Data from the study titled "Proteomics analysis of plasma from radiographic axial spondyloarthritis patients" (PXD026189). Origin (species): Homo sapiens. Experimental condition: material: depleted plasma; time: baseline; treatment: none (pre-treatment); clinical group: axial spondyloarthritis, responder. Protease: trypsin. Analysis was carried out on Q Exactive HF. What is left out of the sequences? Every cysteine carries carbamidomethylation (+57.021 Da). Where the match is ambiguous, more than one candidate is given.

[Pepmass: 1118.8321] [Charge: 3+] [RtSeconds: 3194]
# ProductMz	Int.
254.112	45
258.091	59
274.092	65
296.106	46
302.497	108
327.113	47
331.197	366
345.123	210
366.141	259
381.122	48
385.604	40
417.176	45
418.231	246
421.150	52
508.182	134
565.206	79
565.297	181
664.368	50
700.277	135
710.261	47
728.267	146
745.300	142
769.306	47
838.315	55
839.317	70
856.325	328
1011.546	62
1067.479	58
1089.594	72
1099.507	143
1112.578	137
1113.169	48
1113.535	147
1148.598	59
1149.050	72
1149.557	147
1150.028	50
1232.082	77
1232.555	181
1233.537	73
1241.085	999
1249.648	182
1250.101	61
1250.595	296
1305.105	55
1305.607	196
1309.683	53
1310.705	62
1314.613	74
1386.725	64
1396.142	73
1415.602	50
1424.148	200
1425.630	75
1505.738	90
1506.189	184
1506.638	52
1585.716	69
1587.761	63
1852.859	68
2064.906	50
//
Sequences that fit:
- SPCYGYQW[Oxidation]VSEEHEEAHHTAYLVFSPSK (prob. 90%)
Modifications: oxidation on W8
Molecular formula: C151H208N38O48S
Theoretical neutral mass: 3353.4724 Da
Precursor error: +0.6 ppm
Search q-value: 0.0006
Protein: Alpha-2-macroglobulin (A2M, P01023)
Location: 429-456
Taxon: Homo sapiens
Order not shown by the fragments: S1-P2, S10-A16, A20-L22, P26-K28
Peaks accounted for:
331.197,y3
418.231,y4
565.297,y5
664.368,y6
1011.546,y9
1112.578,y10
1249.648,y11
1386.725,y12
1099.507,y19++
1149.050,y20++
1250.101,y21++
1424.148,y24++
1585.716,y26++
345.123,b3
508.182,b4
565.206,b5
728.267,b6
856.325,b7
1241.085,y21-H2O++
1305.105,y22-H2O++
1305.607,y22-NH3++
327.113,b3-H2O
710.261,b6-H2O
838.315,b7-H2O
839.317,b7-NH3
700.277,a6
1113.169,precursor-NH3+++
258.091,PC internal
381.122,CYG internal
421.150,PCY internal
1149.557,y20++ M+1